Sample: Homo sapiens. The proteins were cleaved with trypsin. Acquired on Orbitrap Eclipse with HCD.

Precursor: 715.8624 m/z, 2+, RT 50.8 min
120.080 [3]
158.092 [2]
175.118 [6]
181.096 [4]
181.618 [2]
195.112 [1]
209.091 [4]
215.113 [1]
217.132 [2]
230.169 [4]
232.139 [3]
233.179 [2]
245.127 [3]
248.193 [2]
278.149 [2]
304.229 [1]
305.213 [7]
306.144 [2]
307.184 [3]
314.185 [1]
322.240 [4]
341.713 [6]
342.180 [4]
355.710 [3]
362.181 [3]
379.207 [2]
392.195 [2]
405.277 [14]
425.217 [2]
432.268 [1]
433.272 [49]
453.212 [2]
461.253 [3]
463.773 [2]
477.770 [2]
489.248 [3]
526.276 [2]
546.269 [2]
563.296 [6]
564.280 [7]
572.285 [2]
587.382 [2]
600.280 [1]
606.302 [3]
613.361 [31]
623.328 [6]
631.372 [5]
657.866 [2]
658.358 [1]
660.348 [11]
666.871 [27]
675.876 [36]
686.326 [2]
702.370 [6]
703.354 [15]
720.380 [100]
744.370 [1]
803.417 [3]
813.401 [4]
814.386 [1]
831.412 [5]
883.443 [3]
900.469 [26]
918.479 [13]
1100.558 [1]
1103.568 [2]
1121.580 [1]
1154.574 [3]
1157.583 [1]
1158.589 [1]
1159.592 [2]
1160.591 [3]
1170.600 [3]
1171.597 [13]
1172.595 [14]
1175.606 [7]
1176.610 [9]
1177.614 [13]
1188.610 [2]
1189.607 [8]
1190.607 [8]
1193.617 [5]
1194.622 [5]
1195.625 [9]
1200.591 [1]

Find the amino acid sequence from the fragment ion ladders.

For precursor m/z 715.8624 and charge 2+: neutral mass 1429.710 Da.

y series | from C-terminus | start H2O + H+ (19.018):
y1 175.118: +156.100 = R
y2 232.139: +57.021 = G
y3 379.207: +147.068 = F
y4 526.276: +147.069 = F
y5 623.328: +97.052 = P
y6 720.380: +97.052 = P
From the end of the y ladder to the whole peptide (MH+): 710.34 = an unassigned stretch

These steps get as far as (710.34 Da)PPFFGR, leaving the gaps open.

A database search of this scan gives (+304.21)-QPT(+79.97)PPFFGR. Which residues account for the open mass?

The gap of 710.34 is (+304.21)-QPT(+79.97), calculated 710.332.
The whole peptide comes to 1429.708 Da, against 1429.710 measured.

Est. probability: 0.99
Marked peaks:
| m/z | ion |
|---|---|
| 175.118 | y1 |
| 232.139 | y2 |
| 379.207 | y3 |
| 526.276 | y4 |
| 623.328 | y5 |
| 720.380 | y6 |
| 433.272 | b1 |
| 158.092 | y1-NH3 |
| 215.113 | y2-NH3 |
| 362.181 | y3-NH3 |
| 606.302 | y5-NH3 |
| 703.354 | y6-NH3 |
| 803.417 | y7-H3PO4 |
| 900.469 | y8-H3PO4 |
| 613.361 | b3-H3PO4 |
| 405.277 | a1 |
| 666.871 | p-H3PO4^2 |
| 195.112 | int(PP) |
| 217.132 | int(PF-CO) |
| 245.127 | int(PF) |
| 342.180 | int(PPF) |
| 392.195 | int(PFF) |
| 489.248 | int(PPFF) |
| 546.269 | int(PPFFG) |
| 120.080 | immonium F |
| 305.213 | cleaved tag |